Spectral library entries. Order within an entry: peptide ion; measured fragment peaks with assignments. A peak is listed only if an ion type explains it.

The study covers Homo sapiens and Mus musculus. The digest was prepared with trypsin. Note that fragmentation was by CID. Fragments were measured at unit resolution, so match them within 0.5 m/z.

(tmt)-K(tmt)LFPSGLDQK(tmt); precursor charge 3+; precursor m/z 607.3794
294.39 8 b1++
350.83 18 b2++
376.27 14 y1
424.30 100 b3++
473.03 5 b4++
487.27 15 y7++ or y2-NH3
504.33 41 y2
516.30 9 b5++
544.88 27 b6++
561.08 9 y8++
587.48 20 b1
619.40 10 y3
658.96 69 b8++
722.85 6 b9++
732.56 5 y4
789.35 12 y5
847.49 13 b3
848.57 5 b3 13C
876.36 7 y6
973.53 31 y7
974.70 12 y7 13C
Confidence: 0.99

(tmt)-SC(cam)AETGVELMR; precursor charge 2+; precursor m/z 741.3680
289.08 14 y2-NH3 or a1
317.19 21 b1
419.26 56 y3
467.76 10 y8++
477.33 19 b2
520.24 11 a3
548.29 23 y4 or b3
649.21 13 a4
677.21 81 b4
704.30 28 y6
732.40 59 prec-H2O++
805.38 79 y7
835.34 44 b6
934.46 64 y8
1005.45 33 y9
1063.48 100 b8
1064.47 12 b8 13C
1165.54 34 y10
1176.50 60 b9
1307.69 25 b10
Confidence: 0.99

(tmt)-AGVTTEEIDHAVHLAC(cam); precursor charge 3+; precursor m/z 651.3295
250.13 13 y2
404.38 7 y7++
500.31 13 y4
530.78 74 b13+++
568.49 69 b14+++
582.77 14 y10++
592.18 100 b15+++
641.64 9 b10++ or b5-H2O
670.23 7 y6
677.29 15 b11++
727.15 77 b12++
788.34 6 b6
795.68 81 b13++
851.82 27 b14++
887.30 23 b15++
917.51 9 b7
922.49 7 y8
1145.48 8 b9
Confidence: 0.99

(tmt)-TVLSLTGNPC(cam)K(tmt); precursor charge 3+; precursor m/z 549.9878
317.34 100 y3++
363.29 5 b5-H2O++
374.44 9 y4++
376.27 7 y1
402.89 8 y5++
413.86 3 b6-H2O++
422.75 22 b6++
442.47 15 b7-H2O++
508.57 18 b8++
633.37 57 y3
634.43 17 y3 13C
743.51 9 b5
744.41 4 b5 13C
844.46 7 b6
845.55 3 b6 13C
901.47 6 b7
998.52 8 b8-NH3
999.58 3 b8-NH3 13C
1015.54 13 b8
1016.56 11 b8 13C
Confidence: 0.99

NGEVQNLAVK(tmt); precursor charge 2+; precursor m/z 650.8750
301.17 14 b3
359.27 3 y1-NH3
376.29 79 y1
382.33 3 b4-H2O
400.12 11 b4
475.42 68 y2
500.97 4 y7++
511.23 4 b5-NH3
528.27 10 b5
546.37 100 y3
547.39 4 y3 13C
625.24 9 b6-NH3
659.39 17 y4
738.28 28 b7-NH3
755.33 33 b7
773.45 26 y5
774.50 3 y5 13C
808.33 6 b8-H2O
809.42 27 b8-NH3
826.46 18 b8
884.58 3 y6-NH3
901.66 32 y6
907.38 4 b9-H2O
908.44 16 b9-NH3
925.49 30 b9
1000.61 18 y7
Confidence: 0.99